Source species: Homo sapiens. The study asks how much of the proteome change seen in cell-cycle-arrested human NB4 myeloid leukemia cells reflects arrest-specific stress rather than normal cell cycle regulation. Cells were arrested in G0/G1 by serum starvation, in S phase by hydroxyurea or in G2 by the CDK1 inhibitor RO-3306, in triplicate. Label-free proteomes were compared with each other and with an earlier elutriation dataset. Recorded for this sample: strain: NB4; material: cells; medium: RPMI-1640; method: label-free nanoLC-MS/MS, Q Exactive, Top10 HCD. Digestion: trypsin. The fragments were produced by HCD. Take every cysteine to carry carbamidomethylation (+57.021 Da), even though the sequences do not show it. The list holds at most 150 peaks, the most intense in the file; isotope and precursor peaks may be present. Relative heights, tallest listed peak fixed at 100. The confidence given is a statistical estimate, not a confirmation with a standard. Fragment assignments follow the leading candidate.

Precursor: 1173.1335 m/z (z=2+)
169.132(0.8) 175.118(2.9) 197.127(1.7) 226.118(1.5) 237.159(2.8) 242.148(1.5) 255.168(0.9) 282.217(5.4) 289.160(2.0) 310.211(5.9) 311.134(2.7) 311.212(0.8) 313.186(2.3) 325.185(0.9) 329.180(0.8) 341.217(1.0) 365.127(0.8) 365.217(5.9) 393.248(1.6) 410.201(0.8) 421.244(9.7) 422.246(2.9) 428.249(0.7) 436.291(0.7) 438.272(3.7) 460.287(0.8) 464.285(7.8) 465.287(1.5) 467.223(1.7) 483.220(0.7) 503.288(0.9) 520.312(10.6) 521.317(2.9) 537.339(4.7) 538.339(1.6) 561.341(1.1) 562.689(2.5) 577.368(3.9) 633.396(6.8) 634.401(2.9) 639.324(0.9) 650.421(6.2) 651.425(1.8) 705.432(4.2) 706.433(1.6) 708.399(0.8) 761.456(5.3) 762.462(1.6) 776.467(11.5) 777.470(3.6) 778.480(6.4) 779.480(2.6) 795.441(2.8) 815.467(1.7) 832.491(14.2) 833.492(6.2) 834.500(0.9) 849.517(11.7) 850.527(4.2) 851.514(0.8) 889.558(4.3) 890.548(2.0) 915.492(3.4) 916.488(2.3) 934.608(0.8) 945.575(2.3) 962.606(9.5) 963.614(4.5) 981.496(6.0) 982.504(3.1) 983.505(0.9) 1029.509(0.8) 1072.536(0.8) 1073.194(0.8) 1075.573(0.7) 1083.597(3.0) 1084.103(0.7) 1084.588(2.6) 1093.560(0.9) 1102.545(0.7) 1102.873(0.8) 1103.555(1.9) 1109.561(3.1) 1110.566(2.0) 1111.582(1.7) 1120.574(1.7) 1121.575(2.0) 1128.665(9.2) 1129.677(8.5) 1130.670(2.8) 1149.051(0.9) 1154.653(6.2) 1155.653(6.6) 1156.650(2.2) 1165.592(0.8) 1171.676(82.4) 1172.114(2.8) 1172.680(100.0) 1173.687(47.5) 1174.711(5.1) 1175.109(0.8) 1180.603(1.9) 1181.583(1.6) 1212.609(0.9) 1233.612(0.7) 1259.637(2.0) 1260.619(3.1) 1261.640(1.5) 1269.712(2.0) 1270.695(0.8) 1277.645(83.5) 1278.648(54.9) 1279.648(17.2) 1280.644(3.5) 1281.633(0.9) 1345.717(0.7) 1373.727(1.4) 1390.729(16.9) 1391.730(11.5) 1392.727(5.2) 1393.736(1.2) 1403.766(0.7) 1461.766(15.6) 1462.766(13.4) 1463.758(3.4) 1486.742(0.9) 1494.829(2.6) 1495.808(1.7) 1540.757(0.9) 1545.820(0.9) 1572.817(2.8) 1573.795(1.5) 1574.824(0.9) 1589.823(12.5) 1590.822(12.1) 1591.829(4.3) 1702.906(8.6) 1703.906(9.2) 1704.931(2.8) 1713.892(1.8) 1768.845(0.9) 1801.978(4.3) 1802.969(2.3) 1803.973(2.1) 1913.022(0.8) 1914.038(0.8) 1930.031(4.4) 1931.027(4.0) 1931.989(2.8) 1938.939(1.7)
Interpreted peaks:
m/z 175.118: y1
m/z 242.148: internal LQ
m/z 313.186: internal LQA
m/z 341.217: internal LQV
m/z 460.287: y4
m/z 483.220: internal PAQGE
m/z 639.324: y12²⁺
m/z 708.399: y6
m/z 795.441: y7
m/z 981.496: y9
m/z 982.504: y9 M+1
m/z 983.505: y9 M+2
m/z 1109.561: y10
m/z 1110.566: y10 M+1
m/z 1180.603: y11
m/z 1259.637: y12-H2O
m/z 1260.619: y12-NH3
m/z 1277.645: y12
m/z 1278.648: y12 M+1
m/z 1279.648: y12 M+2
m/z 1280.644: y12 M+3
m/z 1390.729: y13
m/z 1391.730: y13 M+1
m/z 1392.727: y13 M+2
m/z 1393.736: y13 M+3
m/z 1403.766: b13-H2O
m/z 1461.766: y14
m/z 1462.766: y14 M+1
m/z 1463.758: y14 M+2
m/z 1589.823: y15
m/z 1590.822: y15 M+1
m/z 1591.829: y15 M+2
m/z 1702.906: y16
m/z 1703.906: y16 M+1
m/z 1801.978: y17
m/z 1802.969: y17 M+1
m/z 1803.973: y17 M+2
m/z 1913.022: y18-NH3
m/z 1914.038: y18-NH3 M+1
m/z 1930.031: y18
m/z 1931.027: y18 M+1
Likeliest peptide: (ac)-M(ox)LLQVLQALPAQGESFTTLAR, probability 0.99
Modifications: acetylation on the N-terminus and oxidation on M1; Formula: C104H173N27O32S; Intensity explained: 38%; Source protein: DNA-directed RNA polymerase, mitochondrial (POLRMT, O00411); Location: 482-502; Species: Homo sapiens; Precursor neutral mass: 2344.252 Da; Order not shown by the fragments: M1-L3, G13-E14, F16-T17, T18-A20